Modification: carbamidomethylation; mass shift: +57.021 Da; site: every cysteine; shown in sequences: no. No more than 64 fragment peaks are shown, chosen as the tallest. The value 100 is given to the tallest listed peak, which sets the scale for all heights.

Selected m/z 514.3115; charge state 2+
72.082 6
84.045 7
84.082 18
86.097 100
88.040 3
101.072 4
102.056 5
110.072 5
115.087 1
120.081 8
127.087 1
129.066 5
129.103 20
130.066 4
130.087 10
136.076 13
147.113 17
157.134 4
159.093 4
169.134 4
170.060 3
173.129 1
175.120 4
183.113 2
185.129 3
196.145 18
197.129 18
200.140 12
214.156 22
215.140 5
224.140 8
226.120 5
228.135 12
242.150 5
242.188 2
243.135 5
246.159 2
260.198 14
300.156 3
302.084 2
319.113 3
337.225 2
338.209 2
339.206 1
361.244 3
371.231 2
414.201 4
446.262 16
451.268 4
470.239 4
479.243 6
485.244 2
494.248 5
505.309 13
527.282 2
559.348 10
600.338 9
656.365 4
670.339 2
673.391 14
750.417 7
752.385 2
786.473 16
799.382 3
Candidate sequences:
#1 QIINIGELK, 99%
Modified residues: none
Molecular formula: C46H82N12O14
Calculated mass: 1026.6073 Da
Mass error: +1.1 ppm
Share of listed intensity explained: 69%
Bonds covered: 6 of 8
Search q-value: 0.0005
Neutral mass: 1026.608 Da
Annotation:
72.082 6 n/a
84.045 7 imm E-H2O
84.082 18 imm K-NH3
86.097 100 imm L/I
88.040 3 n/a
101.072 4 a1+
102.056 5 imm E
110.072 5 n/a
115.087 1 n/a
120.081 8 n/a
127.087 1 n/a
129.066 5 n/a
129.103 20 y1-H2O+
130.066 4 n/a
130.087 10 y1-NH3+
136.076 13 n/a
147.113 17 y1+
157.134 4 n/a
159.093 4 n/a
169.134 4 n/a
170.060 3 n/a
173.129 1 n/a
175.120 4 n/a
183.113 2 n/a
185.129 3 n/a
196.145 18 n/a
197.129 18 n/a
200.140 12 internal IN-CO
214.156 22 a2+
215.140 5 internal EL-CO
224.140 8 b2-H2O+
226.120 5 n/a
228.135 12 internal IN
242.150 5 b2+
242.188 2 y2-H2O+
243.135 5 internal EL
246.159 2 n/a
260.198 14 y2+
300.156 3 internal IGE
302.084 2 n/a
319.113 3 n/a
337.225 2 b3-H2O+
338.209 2 b3-NH3+
339.206 1 n/a
361.244 3 n/a
371.231 2 y3-H2O+
414.201 4 internal NIGE
446.262 16 y4+
451.268 4 b4-H2O+
470.239 4 n/a
479.243 6 n/a
485.244 2 n/a
494.248 5 n/a
505.309 13 p-H2O++
527.282 2 n/a
559.348 10 y5+
600.338 9 n/a
656.365 4 y6-NH3+
670.339 2 n/a
673.391 14 y6+
750.417 7 b7-H2O+
752.385 2 n/a
786.473 16 y7+
799.382 3 n/a

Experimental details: Digestion: trypsin. Which instrument and fragmentation? Q Exactive and HCD.